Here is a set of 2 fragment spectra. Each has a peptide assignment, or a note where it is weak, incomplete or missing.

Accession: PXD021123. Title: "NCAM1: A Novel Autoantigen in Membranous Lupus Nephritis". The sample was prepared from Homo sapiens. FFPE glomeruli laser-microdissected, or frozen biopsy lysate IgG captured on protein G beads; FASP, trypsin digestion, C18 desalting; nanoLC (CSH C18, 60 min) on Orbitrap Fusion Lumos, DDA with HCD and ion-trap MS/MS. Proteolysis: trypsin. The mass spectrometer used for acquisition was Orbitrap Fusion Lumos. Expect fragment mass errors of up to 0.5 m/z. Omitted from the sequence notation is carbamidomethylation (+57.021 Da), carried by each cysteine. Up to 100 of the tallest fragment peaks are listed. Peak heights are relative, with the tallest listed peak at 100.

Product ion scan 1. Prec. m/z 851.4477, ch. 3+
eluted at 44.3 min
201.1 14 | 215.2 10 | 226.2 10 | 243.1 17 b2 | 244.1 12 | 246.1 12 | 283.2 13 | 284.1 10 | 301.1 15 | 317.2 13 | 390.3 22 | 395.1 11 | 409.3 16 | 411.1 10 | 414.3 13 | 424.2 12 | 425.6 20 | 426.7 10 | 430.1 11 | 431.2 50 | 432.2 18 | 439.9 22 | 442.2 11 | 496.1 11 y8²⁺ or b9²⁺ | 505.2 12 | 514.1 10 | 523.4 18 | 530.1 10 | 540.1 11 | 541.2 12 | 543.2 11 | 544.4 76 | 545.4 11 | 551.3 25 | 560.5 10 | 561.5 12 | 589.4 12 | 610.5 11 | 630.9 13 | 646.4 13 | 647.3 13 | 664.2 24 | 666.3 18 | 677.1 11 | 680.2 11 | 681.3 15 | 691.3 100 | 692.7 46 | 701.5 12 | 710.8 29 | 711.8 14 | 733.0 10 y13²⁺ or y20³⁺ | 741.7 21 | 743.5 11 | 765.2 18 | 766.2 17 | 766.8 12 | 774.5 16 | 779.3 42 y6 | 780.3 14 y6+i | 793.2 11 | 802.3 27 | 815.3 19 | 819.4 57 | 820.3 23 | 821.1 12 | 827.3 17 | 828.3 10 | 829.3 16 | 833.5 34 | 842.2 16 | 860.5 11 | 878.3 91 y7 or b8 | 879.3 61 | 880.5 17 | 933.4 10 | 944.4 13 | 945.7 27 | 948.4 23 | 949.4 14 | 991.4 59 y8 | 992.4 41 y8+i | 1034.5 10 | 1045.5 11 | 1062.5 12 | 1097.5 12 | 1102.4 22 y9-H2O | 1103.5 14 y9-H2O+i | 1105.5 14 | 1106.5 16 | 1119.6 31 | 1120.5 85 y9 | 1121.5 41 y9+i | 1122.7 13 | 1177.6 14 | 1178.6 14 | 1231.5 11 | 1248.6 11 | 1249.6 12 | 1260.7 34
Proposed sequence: EILLSNAHIPSVASEIVENM(+15.99)LEK (confidence 65%)

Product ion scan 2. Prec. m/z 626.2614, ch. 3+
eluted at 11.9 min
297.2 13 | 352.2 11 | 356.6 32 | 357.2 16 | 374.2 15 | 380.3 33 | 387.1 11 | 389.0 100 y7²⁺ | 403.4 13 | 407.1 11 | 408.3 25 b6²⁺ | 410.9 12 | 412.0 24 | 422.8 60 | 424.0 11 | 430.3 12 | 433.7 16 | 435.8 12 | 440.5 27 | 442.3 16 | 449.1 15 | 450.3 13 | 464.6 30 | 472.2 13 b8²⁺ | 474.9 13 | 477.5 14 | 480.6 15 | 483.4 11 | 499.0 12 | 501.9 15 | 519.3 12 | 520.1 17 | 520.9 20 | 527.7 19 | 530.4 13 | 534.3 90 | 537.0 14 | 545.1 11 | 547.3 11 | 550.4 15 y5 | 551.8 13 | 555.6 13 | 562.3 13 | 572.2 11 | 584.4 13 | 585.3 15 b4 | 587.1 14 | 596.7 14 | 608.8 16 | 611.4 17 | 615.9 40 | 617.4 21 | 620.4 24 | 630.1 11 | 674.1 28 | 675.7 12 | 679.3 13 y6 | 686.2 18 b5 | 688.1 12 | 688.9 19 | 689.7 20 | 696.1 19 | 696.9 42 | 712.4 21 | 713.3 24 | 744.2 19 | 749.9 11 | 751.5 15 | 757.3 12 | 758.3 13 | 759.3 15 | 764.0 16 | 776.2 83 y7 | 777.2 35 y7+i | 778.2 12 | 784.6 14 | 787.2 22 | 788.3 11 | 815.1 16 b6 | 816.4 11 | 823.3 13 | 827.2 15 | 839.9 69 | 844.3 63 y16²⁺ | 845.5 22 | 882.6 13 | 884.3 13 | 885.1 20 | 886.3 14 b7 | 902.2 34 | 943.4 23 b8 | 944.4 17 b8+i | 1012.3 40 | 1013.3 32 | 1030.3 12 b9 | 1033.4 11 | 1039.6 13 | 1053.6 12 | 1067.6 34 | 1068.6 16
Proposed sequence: (+42.01)-M(+15.99)EEHTEAGSAPEM(+15.99)GAQK (confidence 99%)
Calculated monoisotopic mass: 1875.7615 Da | Cleavages seen: 10 of 16 | Source protein: Sodium/glucose cotransporter 2 (SLC5A2, P31639)